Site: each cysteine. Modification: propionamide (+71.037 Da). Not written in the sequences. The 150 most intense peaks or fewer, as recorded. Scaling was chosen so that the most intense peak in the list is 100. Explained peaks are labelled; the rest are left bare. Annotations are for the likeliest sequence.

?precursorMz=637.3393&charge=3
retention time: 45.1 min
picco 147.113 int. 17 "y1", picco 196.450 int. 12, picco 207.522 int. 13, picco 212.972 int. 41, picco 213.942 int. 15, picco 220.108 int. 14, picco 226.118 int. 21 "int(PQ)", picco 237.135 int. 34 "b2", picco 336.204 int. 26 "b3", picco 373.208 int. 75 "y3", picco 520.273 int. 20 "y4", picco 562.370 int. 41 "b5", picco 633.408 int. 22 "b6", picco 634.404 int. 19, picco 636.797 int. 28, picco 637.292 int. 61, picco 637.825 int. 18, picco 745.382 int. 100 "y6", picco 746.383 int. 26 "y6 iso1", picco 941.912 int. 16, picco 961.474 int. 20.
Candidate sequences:
1. VHVILAQSTSEPQFPEK - 99%
Modified residues: none
Theoretical neutral mass: 1908.9945 Da
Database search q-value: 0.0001
Protein: Phosphatidylcholine transfer protein (PCTP, P02720)
Taxon: Bos taurus
Order not shown by the fragments: V1-H2, Q7-E11, P12-Q13, P15-E16

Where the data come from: The biological material was derived from Bos taurus. Conditions of this sample: strain: German Holstein; material: kidney cortex and medulla; medium: total mixed ration, 15% crude protein. Digestion: trypsin. Data acquired on Q Exactive HF.